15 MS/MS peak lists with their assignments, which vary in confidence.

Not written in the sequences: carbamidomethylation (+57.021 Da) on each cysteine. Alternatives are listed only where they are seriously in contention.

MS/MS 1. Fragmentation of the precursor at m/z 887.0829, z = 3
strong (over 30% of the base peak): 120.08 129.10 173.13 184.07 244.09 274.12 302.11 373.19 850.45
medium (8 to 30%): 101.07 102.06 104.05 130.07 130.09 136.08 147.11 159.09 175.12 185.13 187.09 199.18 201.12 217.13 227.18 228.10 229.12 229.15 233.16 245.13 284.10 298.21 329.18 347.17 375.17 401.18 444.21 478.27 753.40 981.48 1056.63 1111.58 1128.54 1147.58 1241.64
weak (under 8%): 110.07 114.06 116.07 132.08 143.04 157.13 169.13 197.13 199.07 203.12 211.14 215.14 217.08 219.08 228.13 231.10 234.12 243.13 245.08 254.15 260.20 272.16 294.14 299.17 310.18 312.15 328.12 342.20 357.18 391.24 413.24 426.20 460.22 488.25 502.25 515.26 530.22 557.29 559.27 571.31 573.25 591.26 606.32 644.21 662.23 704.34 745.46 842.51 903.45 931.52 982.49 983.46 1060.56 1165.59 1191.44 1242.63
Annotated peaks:
120.08  imm F
302.11  b2
274.12  a2
850.45  y7
373.19  a3
129.10  y1-H2O
101.07  imm Q
284.10  b2-H2O
147.11  y1
130.09  y1-NH3
104.05  imm M
478.27  y4
401.18  b3
102.06  imm E
753.40  y6
1241.64  y10
159.09  imm W
460.22  int(PFQS)
357.18  int(DQL)
591.26  int(PFQSM)
1191.44  b10
391.24  y3
606.32  y5
530.22  b4
704.34  int(PFQSML)
260.20  y2
Call: DWVESDTDDQLLLFMPFQSMLK as its M+1 isotope
Chance of being right: 95%
Close rivals: DWVESDTDDQ[Deamidated]LLLFMPFQSMLK (confidence 5%)
Modified residues: none
Calculated mass: 2657.2393 Da
Explained intensity: 41%
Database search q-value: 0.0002
Protein match: Thioredoxin (NCU02520, Q7SHU3)

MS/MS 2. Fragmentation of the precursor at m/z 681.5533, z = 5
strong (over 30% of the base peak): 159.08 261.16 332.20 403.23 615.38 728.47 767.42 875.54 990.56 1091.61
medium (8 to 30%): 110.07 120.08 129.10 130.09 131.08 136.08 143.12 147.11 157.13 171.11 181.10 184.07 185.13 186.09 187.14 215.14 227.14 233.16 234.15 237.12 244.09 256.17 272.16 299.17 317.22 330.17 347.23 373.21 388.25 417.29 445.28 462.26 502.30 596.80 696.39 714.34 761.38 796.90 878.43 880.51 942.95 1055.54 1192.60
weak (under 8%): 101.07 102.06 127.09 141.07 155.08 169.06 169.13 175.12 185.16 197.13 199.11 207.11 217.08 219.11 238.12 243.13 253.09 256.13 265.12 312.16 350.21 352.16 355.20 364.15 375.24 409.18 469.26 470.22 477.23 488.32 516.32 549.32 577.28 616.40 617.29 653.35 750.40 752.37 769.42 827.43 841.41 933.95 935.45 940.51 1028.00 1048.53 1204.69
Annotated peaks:
332.20  int(FAI)
767.42  b7
880.51  b8
110.07  imm H
272.16  int(TGI)
136.08  imm Y
120.08  imm F
129.10  y1-H2O
714.34  y6
147.11  y1
696.39  b6
942.95  y16²⁺
796.90  y14²⁺
878.43  y15²⁺
1055.54  y9
234.15  y2
186.09  b2
462.26  y4
130.09  y1-NH3
299.17  b3
761.38  y13²⁺
330.17  int(SEL)
596.80  y10²⁺
347.23  y3
1192.60  y10
577.28  y5
477.23  int(IEYA)
549.32  b5
238.12  int(GPT-H2O)
827.43  y7
102.06  imm E
256.13  int(GPT)
1028.00  y18²⁺
940.51  y8
312.16  int(SEL-H2O)
364.15  int(EYA)
933.95  y16-H2O²⁺
750.40  b7-NH3
653.35  y11²⁺
169.06  b2-NH3
752.37  y13-H2O²⁺
Call: ANLLHFAIVGGGPTGIEYASELHDLIHDDLSK as its M+1 isotope
Chance of being right: 99%
Modified residues: none
Calculated mass: 3401.7256 Da
Explained intensity: 42%
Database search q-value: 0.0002
Protein match: Pyridine nucleotide-disulfide oxidoreductase (ndi-1, Q7RXQ5)

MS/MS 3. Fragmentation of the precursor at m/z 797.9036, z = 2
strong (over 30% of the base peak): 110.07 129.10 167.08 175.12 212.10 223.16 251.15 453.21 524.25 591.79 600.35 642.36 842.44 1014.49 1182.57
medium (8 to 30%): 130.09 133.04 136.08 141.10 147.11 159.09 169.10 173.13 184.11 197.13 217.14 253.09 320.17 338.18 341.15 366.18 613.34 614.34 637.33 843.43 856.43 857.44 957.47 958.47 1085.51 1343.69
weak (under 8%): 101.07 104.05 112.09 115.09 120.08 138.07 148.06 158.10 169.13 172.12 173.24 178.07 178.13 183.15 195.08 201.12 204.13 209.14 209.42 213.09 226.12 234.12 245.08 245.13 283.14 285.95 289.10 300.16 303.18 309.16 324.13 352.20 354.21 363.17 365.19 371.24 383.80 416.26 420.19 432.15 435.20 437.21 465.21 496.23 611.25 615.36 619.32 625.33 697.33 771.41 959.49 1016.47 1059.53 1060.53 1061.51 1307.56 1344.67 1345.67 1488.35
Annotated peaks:
642.36  y5
1182.57  y11
1014.49  y9
175.12  y1
842.44  y7
591.79  y11²⁺
1085.51  y10
637.33  b7
173.13  a2
958.47  y8 iso1
957.47  y8
341.15  int(PAGD)
437.21  int(PNPAG)
771.41  y6
416.26  y3
201.12  b2
112.09  imm R-NH3
309.16  int(PNP)
226.12  int(PAG)
697.33  y13²⁺
619.32  b7-H2O
101.07  imm Q
303.18  y2
283.14  int(NPA)
625.33  y5-NH3
158.10  y1-NH3
Call: SIPNPAGDAEPELQR as its M+1 isotope
Chance of being right: 99%
Modified residues: none
Calculated mass: 1592.7794 Da
Explained intensity: 33%
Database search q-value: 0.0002
Protein match: ThiF domain-containing protein (NCU00605, Q7SI46)

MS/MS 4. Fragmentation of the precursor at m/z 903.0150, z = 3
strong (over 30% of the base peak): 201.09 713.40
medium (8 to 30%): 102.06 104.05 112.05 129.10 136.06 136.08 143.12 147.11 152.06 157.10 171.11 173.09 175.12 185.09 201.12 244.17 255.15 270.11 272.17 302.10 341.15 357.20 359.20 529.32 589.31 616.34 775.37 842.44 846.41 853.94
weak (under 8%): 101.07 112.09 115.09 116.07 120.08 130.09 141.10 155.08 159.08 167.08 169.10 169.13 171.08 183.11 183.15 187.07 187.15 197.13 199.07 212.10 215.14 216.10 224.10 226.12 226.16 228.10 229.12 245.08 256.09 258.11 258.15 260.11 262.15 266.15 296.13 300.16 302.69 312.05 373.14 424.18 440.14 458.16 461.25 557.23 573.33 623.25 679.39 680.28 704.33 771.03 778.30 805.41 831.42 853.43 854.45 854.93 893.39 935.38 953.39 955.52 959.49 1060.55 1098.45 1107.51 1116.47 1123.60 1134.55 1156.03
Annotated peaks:
713.40  y7
175.12  y1
272.17  y2
359.20  y3
357.20  y7²⁺
136.08  imm Y
842.44  y8
616.34  y6
529.32  y5
102.06  imm E
255.15  b3-H2O
169.10  b2-NH3
680.28  b6
1098.45  b10-H2O
935.38  b9-H2O
955.52  y9
112.09  imm R-NH3
300.16  y6-NH3²⁺
953.39  b9
Call: KGSEYDGSEYGS[Phospho]ES[Phospho]DLEPSGLSPR as its M+1 isotope
Chance of being right: 55%
Close rivals: KGSEYDGSEY[Phospho]GSES[Phospho]DLEPSGLSPR as its M+1 isotope (confidence 10%); KGSEYDGS[Phospho]EYGSES[Phospho]DLEPSGLSPR as its M+1 isotope (confidence 5%); KGSEYDGSEY[Phospho]GS[Phospho]ESDLEPSGLSPR as its M+1 isotope (confidence 5%)

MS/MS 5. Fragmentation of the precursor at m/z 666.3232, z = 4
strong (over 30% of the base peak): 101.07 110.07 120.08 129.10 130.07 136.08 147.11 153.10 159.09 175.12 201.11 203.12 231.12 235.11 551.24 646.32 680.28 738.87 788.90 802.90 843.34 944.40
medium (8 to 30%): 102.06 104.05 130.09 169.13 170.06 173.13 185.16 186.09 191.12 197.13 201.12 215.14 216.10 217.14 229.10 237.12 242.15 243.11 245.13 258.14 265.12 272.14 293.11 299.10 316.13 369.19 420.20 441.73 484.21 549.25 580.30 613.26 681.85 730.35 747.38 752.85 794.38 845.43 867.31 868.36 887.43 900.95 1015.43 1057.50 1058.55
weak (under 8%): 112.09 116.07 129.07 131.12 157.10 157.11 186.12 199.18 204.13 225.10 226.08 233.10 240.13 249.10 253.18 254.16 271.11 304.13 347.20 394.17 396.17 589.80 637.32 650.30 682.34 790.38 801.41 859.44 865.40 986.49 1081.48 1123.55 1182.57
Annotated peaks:
136.08  imm Y
944.40  y7
551.24  y4
646.32  b11²⁺
843.34  y6
175.12  y1
802.90  b14²⁺
738.87  b13²⁺
680.28  y5
101.07  imm Q
104.05  imm M
681.85  b12²⁺
102.06  imm E
441.73  b7²⁺
1058.55  b9-H2O
369.19  b3
484.21  b4
420.20  y3
613.26  b5
794.38  b14-NH3²⁺
900.95  b16-H2O²⁺
730.35  b13-NH3²⁺
272.14  y2-NH3
580.30  b10-H2O²⁺
254.16  b2
637.32  b11-H2O²⁺
650.30  y10²⁺
157.11  y1-H2O
112.09  imm R-NH3
859.44  b15²⁺
Call: RPDDELRPPTNANQLTYEMMNR as its M+1 isotope
Chance of being right: 99%
Modified residues: none
Calculated mass: 2660.2435 Da
Explained intensity: 39%
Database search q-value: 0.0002
Protein match: NAD dependent epimerase/dehydratase (NCU00360, Q7RZK6)

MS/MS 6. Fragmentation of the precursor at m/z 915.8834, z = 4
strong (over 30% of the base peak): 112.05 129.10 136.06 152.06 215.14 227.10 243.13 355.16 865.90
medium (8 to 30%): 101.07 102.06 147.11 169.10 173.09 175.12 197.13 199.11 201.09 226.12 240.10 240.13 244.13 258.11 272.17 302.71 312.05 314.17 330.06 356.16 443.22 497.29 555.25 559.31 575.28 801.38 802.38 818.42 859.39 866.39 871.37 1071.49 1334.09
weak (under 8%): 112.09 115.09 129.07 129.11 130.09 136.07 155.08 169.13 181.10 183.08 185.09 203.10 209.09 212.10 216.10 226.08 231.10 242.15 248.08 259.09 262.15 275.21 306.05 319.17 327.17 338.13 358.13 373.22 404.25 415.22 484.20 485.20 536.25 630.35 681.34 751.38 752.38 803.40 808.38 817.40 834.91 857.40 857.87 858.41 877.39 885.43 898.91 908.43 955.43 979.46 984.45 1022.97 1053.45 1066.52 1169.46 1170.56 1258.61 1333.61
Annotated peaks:
243.13  b2
215.14  a2
129.10  y1-H2O
314.17  b3
102.06  imm E
101.07  imm Q
147.11  y1
443.22  b4
1169.46  y10-H3PO4
275.21  y2
415.22  a4
877.39  b8-NH3
404.25  y3
130.09  y1-NH3
Call: LEAEPEQPEEEEEKPEQEAAVAS[Phospho]ES[Phospho]EAEEKK as its M+2 isotope
Chance of being right: 55%

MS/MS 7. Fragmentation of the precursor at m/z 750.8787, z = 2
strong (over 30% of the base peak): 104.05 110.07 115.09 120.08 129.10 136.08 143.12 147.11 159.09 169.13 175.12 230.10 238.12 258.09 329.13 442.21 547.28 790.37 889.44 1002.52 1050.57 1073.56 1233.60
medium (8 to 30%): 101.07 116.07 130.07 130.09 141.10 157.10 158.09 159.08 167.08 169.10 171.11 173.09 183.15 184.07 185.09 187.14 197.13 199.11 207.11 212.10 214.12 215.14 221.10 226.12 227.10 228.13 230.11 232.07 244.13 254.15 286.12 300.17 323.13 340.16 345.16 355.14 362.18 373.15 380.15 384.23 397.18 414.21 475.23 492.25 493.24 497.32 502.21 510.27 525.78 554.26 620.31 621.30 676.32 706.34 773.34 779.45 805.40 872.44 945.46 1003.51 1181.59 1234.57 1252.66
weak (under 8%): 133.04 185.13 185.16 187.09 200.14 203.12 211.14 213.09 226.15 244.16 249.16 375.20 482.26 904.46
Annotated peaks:
329.13  int(PCA)
889.44  y8
790.37  y7
1073.56  y10
175.12  y1
1002.52  y9
442.21  int(LPCA)
143.12  a2
1233.60  y11
547.28  y5
212.10  int(ATG-H2O)
171.11  b2
676.32  y6
300.17  y2-H2O
158.09  y1-NH3
345.16  int(CAL)
230.11  int(ATG)
773.34  y7-NH3
133.04  imm C(cam)
375.20  y3
Call: GLPCALVNEATGE[Methyl]R
Chance of being right: 90%
Modified residues: methylation on E13
Calculated mass: 1499.7402 Da
Explained intensity: 32%
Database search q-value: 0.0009
Protein match: 6-phosphogluconolactonase (ppm-1, Q7RYP0)

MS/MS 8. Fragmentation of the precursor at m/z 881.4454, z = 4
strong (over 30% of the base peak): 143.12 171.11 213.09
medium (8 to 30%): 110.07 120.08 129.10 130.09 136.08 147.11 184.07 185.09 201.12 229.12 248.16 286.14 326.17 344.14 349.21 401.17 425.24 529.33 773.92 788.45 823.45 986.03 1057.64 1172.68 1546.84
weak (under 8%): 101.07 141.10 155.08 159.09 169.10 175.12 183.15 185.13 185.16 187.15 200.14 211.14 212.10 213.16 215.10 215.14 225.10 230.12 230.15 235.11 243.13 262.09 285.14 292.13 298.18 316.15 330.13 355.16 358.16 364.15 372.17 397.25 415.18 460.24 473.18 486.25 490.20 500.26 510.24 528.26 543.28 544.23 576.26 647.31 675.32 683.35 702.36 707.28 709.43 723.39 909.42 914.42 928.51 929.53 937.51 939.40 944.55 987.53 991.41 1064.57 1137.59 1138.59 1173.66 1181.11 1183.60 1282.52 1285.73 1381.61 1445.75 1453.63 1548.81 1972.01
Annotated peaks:
143.12  a2
213.09  int(PD)
171.11  b2
326.17  int(PDL)
120.08  imm F
129.10  y1-H2O
110.07  imm H
986.03  y17²⁺
1057.64  y9
529.33  y9²⁺
773.92  y13²⁺
136.08  imm Y
147.11  y1
349.21  y3
248.16  y2
401.17  b4
344.14  int(DDL)
201.12  int(VT)
286.14  b3
823.45  y14²⁺
229.12  int(DL)
185.09  int(PD-CO)
1546.84  y13
788.45  y7
130.09  y1-NH3
1172.68  y10
243.13  int(LE)
944.55  y8
225.10  int(HS)
292.13  int(SFG)
235.11  int(YA)
937.51  y16²⁺
285.14  int(FH)
473.18  int(DDLE)
330.13  int(VDD)
262.09  int(TC)
358.16  int(DLE)
364.15  int(EYA)
185.16  int(LV-CO)
215.14  int(TL)
215.10  int(VD)
230.15  y2-H2O
1181.11  y21²⁺
213.16  int(LV)
490.20  int(TCLD)
372.17  int(FHS)
723.39  y12²⁺
230.12  int(QT)
101.07  imm Q
460.24  y4-NH3
928.51  y16-H2O²⁺
187.15  int(TL-CO)
212.10  int(QT-H2O)
Call: AVDDLEYAFHSFGVPDLVTCLDIRPTLQTTK as its M+1 isotope
Chance of being right: 99%
Modified residues: only the fixed ones
Calculated mass: 3520.7548 Da
Explained intensity: 76%
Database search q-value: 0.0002
Protein match: Uncharacterized protein (NCU02604, Q7SG16)

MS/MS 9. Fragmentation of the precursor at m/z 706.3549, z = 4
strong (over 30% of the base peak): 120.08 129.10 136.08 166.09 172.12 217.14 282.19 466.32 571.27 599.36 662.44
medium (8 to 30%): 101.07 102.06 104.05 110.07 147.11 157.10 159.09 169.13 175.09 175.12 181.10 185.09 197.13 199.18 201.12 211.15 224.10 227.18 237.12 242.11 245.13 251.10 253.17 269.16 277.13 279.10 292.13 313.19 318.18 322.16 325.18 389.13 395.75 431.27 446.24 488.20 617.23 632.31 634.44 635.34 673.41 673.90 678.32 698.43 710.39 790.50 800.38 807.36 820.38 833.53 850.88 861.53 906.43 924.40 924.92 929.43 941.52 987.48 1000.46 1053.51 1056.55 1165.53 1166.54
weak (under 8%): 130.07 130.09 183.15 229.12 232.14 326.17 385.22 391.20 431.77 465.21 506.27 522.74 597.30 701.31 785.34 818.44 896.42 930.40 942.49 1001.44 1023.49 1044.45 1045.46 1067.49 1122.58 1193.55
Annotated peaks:
120.08  imm F
599.36  y5
466.32  b4
662.44  b6
282.19  b5²⁺
110.07  imm H
175.12  y1
861.53  b8
1053.51  b18-H2O²⁺
313.19  int(QAL)
431.27  y3
101.07  imm Q
102.06  imm E
104.05  imm M
395.75  b7²⁺
941.52  y8
924.40  y15²⁺
634.44  a6
1056.55  y9
790.50  b7
253.17  b2-NH3
850.88  y14²⁺
698.43  y6
597.30  y10²⁺
Call: IRPVPVQALFMDCTHDNEVPAQKR as its M+1 isotope
Chance of being right: 99%
Modified residues: only the fixed ones
Calculated mass: 2820.4163 Da
Explained intensity: 33%
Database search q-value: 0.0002
Protein match: Glycogen debranching enzyme (NCU00743, Q7SED5)

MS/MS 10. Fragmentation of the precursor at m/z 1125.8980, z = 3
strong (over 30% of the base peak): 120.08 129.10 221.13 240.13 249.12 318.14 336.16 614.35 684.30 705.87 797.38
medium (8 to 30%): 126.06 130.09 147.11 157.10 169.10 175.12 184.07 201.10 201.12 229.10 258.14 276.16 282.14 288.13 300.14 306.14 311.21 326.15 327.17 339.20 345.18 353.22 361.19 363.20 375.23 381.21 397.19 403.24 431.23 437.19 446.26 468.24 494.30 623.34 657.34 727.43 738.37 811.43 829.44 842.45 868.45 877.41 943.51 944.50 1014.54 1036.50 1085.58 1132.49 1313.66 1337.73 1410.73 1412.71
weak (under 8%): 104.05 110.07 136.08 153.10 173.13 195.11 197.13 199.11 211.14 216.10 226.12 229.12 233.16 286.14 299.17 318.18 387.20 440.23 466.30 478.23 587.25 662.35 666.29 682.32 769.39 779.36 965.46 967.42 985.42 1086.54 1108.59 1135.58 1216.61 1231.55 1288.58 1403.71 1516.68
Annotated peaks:
705.87  y14²⁺
614.35  y6
318.14  b3-H2O
120.08  imm F
249.12  b2
221.13  a2
129.10  y1-H2O
240.13  int(PAA)
336.16  b3
1410.73  y14
727.43  y7
397.19  int(PPMA)
494.30  int(PPSVI)
258.14  y2-H2O
276.16  y2
381.21  int(PPSV)
147.11  y1
943.51  y9
431.23  b4-H2O
1014.54  y10
1085.58  y11
375.23  y3
403.24  int(FVGV)
657.34  y13²⁺
326.15  int(PPM)
623.34  int(PPSVIE)
157.10  int(VG)
339.20  int(PAAV)
169.10  int(PA)
446.26  y4
829.44  b8
130.09  y1-NH3
300.14  int(PMA)
353.22  int(IPAA)
201.12  int(SL)
201.10  int(PM-CO)
282.14  int(PPS)
229.10  int(PM)
811.43  b8-H2O
842.45  y8
1313.66  y13
229.12  int(VE)
1216.61  y12
173.13  int(SL-CO)
195.11  int(PP)
286.14  int(GVE)
104.05  imm M
587.25  int(PMAATD)
299.17  y6-NH3²⁺
211.14  int(LP)
Call: TFSLPPSVIEDCSFVGVEPPMAATDIPAAVEK as its M+1 isotope
Chance of being right: 99%
Modified residues: only the fixed ones
Calculated mass: 3373.6462 Da
Explained intensity: 70%
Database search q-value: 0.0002
Protein match: Nuclear segregation protein (NCU05304, Q7S8Z6)

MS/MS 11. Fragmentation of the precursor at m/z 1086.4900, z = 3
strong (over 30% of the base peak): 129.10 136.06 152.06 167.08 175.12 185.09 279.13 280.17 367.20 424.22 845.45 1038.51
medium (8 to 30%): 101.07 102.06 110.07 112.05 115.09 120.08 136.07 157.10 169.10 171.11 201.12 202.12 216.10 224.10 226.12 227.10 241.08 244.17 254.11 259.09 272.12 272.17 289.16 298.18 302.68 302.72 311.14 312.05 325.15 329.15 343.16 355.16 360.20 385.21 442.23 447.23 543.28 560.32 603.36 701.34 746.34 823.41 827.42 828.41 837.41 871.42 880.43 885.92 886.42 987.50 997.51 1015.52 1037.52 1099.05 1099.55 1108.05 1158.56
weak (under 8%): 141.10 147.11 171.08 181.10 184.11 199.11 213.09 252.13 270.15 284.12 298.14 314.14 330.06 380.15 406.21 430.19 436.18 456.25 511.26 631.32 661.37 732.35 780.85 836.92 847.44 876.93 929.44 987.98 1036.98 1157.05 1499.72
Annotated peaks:
845.45  y8
175.12  y1
280.17  int(PSL-H2O)
424.22  b5-H2O
447.23  y4
254.11  int(SPS-H2O)
311.14  b4-H2O
343.16  int(PSSA)
828.41  y8-NH3
385.21  int(SPSL)
543.28  int(PSSAIS)
298.18  int(PSL)
1015.52  y10-H3PO4
110.07  imm H
224.10  b3-H2O
886.42  y17-H3PO4²⁺ iso1
360.20  y3
329.15  b4
560.32  y5
272.12  int(SPS)
885.92  y17-H3PO4²⁺
101.07  imm Q
442.23  b5
746.34  y14²⁺
289.16  y2
456.25  int(PSSAI)
1157.05  y23-H3PO4²⁺
929.44  y18-H3PO4²⁺
661.37  y6
780.85  y15-H3PO4²⁺
511.26  b6-H2O
Call: GSPSLSTSQPSSAISPLS[Phospho]PSGHTS[Phospho]PSTLSANR as its M+2 isotope
Chance of being right: 60%
Close rivals: GSPSLSTSQPSSAISPLSPS[Phospho]GHTS[Phospho]PSTLSANR as its M+2 isotope (confidence 10%); GSPSLSTSQPSSAISPLS[Phospho]PSGHT[Phospho]SPSTLSANR as its M+2 isotope (confidence 10%)
Protein match: HTH CENPB-type domain-containing protein (NCU00392, Q7RYR8)

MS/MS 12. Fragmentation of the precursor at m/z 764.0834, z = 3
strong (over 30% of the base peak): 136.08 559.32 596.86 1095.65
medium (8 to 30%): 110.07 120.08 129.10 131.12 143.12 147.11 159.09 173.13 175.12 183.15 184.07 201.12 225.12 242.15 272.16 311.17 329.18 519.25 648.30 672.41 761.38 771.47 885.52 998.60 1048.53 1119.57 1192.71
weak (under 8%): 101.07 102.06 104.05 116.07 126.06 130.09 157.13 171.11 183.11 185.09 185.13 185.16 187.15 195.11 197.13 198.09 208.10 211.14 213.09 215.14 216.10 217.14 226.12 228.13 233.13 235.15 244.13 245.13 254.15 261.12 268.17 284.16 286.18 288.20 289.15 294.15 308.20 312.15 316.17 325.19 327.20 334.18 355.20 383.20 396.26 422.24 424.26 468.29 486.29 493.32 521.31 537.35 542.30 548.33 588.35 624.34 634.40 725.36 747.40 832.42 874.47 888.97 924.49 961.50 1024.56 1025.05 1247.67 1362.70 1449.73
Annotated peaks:
242.15  b2
175.12  y1
1048.53  y9
648.30  y5
1119.57  y10
761.38  y6
272.16  int(SLA)
225.12  b2-NH3
519.25  y4
311.17  b3-H2O
329.18  b3
424.26  b4-H2O
1449.73  y13
961.50  y8
268.17  int(ALT-H2O)
1247.67  y11
101.07  imm Q
874.47  y7
312.15  b3-NH3
286.18  int(ALT)
1024.56  y19²⁺
1362.70  y12
924.49  y17²⁺
102.06  imm E
254.15  int(SLA-H2O)
832.42  y15²⁺
624.34  y11²⁺
888.97  y16²⁺
725.36  y13²⁺
Call: LQSLALTLSDKASSLIETNER as its M+1 isotope
Chance of being right: 99%
Modified residues: none
Calculated mass: 2288.2224 Da
Explained intensity: 25%
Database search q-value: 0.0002
Protein match: Eukaryotic translation initiation factor 3 subunit C (nip-1, Q7SBD4)

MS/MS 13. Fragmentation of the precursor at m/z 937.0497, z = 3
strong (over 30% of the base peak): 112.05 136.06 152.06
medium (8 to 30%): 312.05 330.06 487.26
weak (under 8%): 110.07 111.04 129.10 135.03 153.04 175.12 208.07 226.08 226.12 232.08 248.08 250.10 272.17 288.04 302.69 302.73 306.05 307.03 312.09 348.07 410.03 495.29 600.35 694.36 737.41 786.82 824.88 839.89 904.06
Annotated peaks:
487.26  y4
110.07  imm H
175.12  y1
737.41  y6
600.35  y5
904.06  parent-H3PO4³⁺
Call: DT[Phospho]QESRPESENDSGDDTQHLPQSR as its M+1 isotope
Chance of being right: 15%
Close rivals: DTQES[Phospho]RPESENDSGDDTQHLPQSR as its M+1 isotope (confidence 15%); DTQESRPESENDS[Phospho]GDDTQHLPQSR as its M+1 isotope (confidence 10%); DTQESRPES[Phospho]ENDSGDDTQHLPQSR as its M+1 isotope (confidence 10%)

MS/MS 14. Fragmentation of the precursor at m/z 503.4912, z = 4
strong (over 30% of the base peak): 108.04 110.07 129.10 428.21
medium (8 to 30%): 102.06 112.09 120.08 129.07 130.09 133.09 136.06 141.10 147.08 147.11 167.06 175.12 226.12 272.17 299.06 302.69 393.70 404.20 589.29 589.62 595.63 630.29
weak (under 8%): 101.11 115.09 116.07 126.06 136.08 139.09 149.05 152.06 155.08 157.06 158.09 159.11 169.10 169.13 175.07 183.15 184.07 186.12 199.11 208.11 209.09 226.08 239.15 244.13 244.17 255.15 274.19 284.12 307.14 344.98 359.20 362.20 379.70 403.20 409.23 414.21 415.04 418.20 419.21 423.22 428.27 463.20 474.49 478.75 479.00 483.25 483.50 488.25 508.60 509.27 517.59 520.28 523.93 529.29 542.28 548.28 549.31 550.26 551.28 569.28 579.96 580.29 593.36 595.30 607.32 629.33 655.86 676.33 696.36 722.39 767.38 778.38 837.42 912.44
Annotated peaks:
129.10  y1-H2O
428.21  b8-H3PO4²⁺
130.09  y1-NH3
147.11  y1
102.06  imm E
147.08  a2
112.09  imm R-NH3
630.29  b6
393.70  b7²⁺
479.00  parent-H3PO4⁴⁺ iso1
529.29  y9²⁺
175.07  b2
418.20  b4
478.75  parent-H3PO4⁴⁺
244.13  y2-NH3
550.26  b14³⁺
362.20  y3
157.06  b2-H2O
101.11  imm K
520.28  y9-H2O²⁺
Call: SSSRPDRS[Phospho]PERLAETNK as its M+1 isotope
Chance of being right: 85%
Modified residues: phosphorylation on S8
Calculated mass: 2008.9327 Da
Explained intensity: 35%
Protein match: Rho GTPase activator Rga (NCU07688, V5INV2)

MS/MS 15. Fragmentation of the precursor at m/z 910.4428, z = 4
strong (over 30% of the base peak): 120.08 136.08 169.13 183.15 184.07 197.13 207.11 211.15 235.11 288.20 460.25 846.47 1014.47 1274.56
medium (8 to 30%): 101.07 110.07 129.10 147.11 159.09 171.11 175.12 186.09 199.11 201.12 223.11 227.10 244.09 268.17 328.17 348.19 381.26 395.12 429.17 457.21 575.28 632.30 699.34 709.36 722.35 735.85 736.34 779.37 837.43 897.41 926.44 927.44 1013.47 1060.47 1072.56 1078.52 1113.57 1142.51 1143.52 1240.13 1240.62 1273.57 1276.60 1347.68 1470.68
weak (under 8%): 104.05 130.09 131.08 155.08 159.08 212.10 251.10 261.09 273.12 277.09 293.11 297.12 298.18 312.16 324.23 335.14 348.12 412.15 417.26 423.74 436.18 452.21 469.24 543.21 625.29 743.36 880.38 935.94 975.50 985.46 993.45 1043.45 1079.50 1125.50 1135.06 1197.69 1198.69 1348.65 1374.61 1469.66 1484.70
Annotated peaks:
136.08  imm Y
1240.13  y20²⁺
1143.52  b11-NH3 iso1
927.44  y14-NH3²⁺
129.10  y1-H2O
110.07  imm H
1078.52  y17²⁺
1142.51  b11-NH3
186.09  b2
632.30  int(PVTGNY)
101.07  imm Q
429.17  b4
1347.68  y10
1060.47  b10
147.11  y1
709.36  y5
897.41  b9
837.43  y6
159.09  imm W
1113.57  y8
880.38  b9-NH3
273.12  int(TGN)
1484.70  y11
935.94  y14²⁺
469.24  int(PVTGN)
324.23  int(PLL)
130.09  y1-NH3
625.29  b6
417.26  y3
297.12  b3-NH3
993.45  y15²⁺
436.18  int(TGNY)
312.16  int(DPV)
412.15  b4-NH3
1135.06  y18²⁺
335.14  int(GNY)
1043.45  b10-NH3
298.18  int(PVT)
Call: ANQDPVTGNYVPLLGIDAWEHAYYLQYENRK as its M+1 isotope
Chance of being right: 95%
Modified residues: none
Calculated mass: 3636.7637 Da
Explained intensity: 26%
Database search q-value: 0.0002
Protein match: Superoxide dismutase (NCU09560, V5IKH7)

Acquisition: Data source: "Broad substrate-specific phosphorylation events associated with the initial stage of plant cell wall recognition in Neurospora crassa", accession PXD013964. The sample was sourced from Neurospora crassa. The digest was prepared with trypsin. Which instrument? Q Exactive.